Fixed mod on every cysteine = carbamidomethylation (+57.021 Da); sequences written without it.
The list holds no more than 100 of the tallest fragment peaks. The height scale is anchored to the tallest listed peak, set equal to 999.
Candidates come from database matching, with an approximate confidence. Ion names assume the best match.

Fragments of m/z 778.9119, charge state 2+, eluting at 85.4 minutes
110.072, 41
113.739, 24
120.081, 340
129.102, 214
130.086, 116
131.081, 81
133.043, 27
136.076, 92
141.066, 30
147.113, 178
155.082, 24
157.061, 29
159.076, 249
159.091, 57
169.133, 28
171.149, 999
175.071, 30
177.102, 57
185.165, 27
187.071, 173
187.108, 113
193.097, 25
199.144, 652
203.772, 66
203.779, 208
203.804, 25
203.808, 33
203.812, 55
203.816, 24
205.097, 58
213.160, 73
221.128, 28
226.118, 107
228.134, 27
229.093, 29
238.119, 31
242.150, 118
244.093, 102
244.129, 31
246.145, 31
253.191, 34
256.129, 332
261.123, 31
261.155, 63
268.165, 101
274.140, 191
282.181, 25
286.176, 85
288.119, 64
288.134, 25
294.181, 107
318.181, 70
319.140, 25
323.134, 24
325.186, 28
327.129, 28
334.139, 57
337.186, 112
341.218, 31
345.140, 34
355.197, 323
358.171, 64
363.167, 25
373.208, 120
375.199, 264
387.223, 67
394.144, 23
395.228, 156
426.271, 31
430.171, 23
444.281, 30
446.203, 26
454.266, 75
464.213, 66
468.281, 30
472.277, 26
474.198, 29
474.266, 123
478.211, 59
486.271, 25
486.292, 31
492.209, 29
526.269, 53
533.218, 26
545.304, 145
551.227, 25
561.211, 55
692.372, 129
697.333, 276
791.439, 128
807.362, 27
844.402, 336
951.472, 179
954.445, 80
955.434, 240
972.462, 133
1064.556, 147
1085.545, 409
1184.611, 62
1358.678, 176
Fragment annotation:
147.113 → y1 +K
294.181 → y2 +F
395.228 → y3 +T
526.269 → y4 +M
697.333 → y6 +GN
844.402 → y7 +F
972.462 → y8 +Q
1085.545 → y9 +L
1184.611 → y10 +V
1358.678 → y12 +SS
199.144 → b2 +VV
286.176 → b3 +S
373.208 → b4 +S
472.277 → b5 +V
129.102 → y1-18
130.086 → y1-17
954.445 → y8-18
955.434 → y8-17
268.165 → b3-18
355.197 → b4-18
454.266 → b5-18
171.149 → a2
444.281 → a5
157.061 → int(SS-18)
175.071 → int(SS)
177.102 → int(FG-28)
185.165 → int(VL-28)
187.108 → int(VS)
205.097 → int(FG)
213.160 → int(VL)
242.150 → int(LQ)
256.129 → int(VSS-18)
274.140 → int(VSS)
319.140 → int(FGN)
341.218 → int(VLQ)
387.223 → int(SSVL)
120.081 → Imm-F
Proposed peptide: VVSSVLQFGNMTFK (prob. 99%)
Modifications: none | Formula: C71H113N17O20S | Calculated monoisotopic mass: 1555.8069 Da | Matched intensity: 62% | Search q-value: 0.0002 | Precursor neutral mass: 1555.809 Da | Stretches of unproven order: G9-N10

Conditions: The proteins had been digested by trypsin. The instrument was Q Exactive.